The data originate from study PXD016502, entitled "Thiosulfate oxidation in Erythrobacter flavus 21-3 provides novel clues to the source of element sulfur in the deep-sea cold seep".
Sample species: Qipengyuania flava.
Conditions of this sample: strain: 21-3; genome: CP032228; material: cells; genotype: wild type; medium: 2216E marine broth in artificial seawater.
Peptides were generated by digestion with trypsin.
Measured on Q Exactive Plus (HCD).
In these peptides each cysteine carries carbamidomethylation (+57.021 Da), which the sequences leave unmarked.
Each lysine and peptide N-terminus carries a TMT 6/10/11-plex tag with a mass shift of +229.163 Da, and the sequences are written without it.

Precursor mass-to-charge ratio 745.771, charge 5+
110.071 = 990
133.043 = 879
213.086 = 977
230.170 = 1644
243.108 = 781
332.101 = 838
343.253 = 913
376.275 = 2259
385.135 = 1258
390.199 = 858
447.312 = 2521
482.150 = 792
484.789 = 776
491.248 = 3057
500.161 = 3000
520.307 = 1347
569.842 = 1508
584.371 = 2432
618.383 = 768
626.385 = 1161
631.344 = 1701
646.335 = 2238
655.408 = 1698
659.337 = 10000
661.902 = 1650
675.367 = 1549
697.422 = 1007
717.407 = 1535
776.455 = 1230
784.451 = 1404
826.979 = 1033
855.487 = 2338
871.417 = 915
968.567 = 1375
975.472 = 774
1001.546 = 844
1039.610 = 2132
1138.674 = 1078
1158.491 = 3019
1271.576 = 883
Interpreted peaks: 376.275 (y1 +K), 447.312 (y2 +A), 584.371 (y3 +H), 655.408 (y4 +A), 784.451 (y5 +E), 855.487 (y6 +A), 968.567 (y7 +L), 484.789 (y7(2+)), 1039.610 (y8 +A), 520.307 (y8(2+)), 1138.674 (y9 +V), 569.842 (y9(2+)), 626.385 (y10(2+) +L), 661.902 (y11(2+) +A), 697.422 (y12(2+) +A), 776.455 (y14(2+) +GT), 826.979 (y15(2+) +T), 390.199 (b1 +C), 491.248 (b2 +T), 659.337 (b4 +PA), 871.417 (b6 +PD), 1158.491 (b9 +GDD), 1271.576 (b10 +I), 631.344 (a4), 213.086 (internal-PD), 243.108 (internal-NGA), 332.101 (internal-CNG), 385.135 (internal-PDGD), 500.161 (internal-PDGDD), 110.071 (immonium H), 133.043 (immonium C(cam)), 230.170 (whole tag)
First choice: CTPAPDGDDICNGAVDNATGTAALVALAEAHAK
Conf.: 99%
PTMs: only the fixed ones
Elemental formula: C150[13C]8H256N42[15N]2O55S2
Calculated monoisotopic mass: 3723.8238 Da
Cleavages seen: 20 of 32
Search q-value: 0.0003
Measured neutral mass: 3723.819 Da